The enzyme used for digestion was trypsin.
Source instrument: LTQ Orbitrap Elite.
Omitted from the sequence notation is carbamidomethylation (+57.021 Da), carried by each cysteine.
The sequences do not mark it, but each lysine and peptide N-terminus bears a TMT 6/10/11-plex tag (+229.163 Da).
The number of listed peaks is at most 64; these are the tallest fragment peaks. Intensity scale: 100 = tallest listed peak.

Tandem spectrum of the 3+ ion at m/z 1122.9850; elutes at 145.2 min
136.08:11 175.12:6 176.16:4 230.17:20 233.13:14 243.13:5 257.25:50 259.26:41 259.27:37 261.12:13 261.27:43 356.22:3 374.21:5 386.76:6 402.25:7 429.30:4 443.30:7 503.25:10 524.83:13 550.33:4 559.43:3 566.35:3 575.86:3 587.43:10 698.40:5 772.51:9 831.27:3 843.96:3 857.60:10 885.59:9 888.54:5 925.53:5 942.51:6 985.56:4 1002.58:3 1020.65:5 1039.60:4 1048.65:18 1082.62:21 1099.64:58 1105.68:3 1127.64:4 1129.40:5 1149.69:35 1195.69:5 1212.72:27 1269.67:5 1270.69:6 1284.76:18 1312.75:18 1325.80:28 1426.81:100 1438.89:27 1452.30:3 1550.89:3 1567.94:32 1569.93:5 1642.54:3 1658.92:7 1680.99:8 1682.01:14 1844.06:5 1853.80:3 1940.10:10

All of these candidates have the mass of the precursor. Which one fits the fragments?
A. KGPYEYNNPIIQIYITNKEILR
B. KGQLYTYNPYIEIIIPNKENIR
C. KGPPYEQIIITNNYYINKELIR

B

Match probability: 0.99
Explained peaks: 175.12 is y1; 402.25 is y3; 888.54 is y5; 1002.58 is y6; 1099.64 is y7; 550.33 is y7++; 1212.72 is y8; 1325.80 is y9; 1438.89 is y10; 1567.94 is y11; 1844.06 is y13; 587.43 is b1; 772.51 is b3; 386.76 is b3++; 885.59 is b4; 443.30 is b4++; 1048.65 is b5; 524.83 is b5++; 1149.69 is b6; 1312.75 is b7; 1426.81 is b8; 843.96 is b10++; 985.56 is y6-NH3; 1082.62 is y7-NH3; 1195.69 is y8-NH3; 1550.89 is y11-NH3; 566.35 is b6-H2O++; 559.43 is a1; 857.60 is a4; 1020.65 is a5; 1284.76 is a7; 233.13 is internal PY-CO; 243.13 is internal IE; 261.12 is internal PY; 356.22 is internal IEI; 374.21 is internal PYI; 503.25 is internal PYIE; 698.40 is internal PNKE; 925.53 is internal PNKENI; 136.08 is Y immonium; 230.17 is tag ion